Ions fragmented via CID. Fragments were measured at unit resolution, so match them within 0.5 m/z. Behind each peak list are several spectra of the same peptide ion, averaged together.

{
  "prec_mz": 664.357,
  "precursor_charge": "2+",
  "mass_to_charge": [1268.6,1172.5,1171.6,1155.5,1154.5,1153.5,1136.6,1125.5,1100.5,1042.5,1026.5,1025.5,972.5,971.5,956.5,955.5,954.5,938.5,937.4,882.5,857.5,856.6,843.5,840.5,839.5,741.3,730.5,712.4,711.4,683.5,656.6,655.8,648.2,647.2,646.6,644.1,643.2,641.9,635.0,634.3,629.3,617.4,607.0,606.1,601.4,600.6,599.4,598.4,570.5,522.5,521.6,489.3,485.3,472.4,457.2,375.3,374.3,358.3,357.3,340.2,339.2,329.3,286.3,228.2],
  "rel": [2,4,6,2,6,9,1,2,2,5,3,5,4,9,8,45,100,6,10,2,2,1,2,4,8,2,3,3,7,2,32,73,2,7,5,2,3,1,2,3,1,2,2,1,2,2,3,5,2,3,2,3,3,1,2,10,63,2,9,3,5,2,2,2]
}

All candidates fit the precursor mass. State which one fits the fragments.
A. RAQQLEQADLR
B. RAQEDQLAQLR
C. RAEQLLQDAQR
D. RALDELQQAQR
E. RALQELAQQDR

RAEQLLQDAQR, candidate C.

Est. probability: 99%
Marked peaks:
* 374.3 = y3 +AQR
* 489.3 = y4 +D
* 617.4 = y5 +Q
* 730.5 = y6 +L
* 843.5 = y7 +L
* 971.5 = y8 +Q
* 1100.5 = y9 +E
* 1171.6 = y10 +A
* 485.3 = b4
* 598.4 = b5 +L
* 711.4 = b6 +L
* 839.5 = b7 +Q
* 954.5 = b8 +D
* 1025.5 = b9 +A
* 1153.5 = b10 +Q
* 339.2 = b3-H2O
* 937.4 = b8-NH3
* 329.3 = a3
* 655.8 = precursor-H2O++
* 375.3 = y3 iso1
* 840.5 = b7 iso1
* 938.5 = b8-NH3 iso1
* 955.5 = b8 iso1
* 972.5 = y8 iso1
* 1026.5 = b9 iso1
* 1172.5 = y10 iso1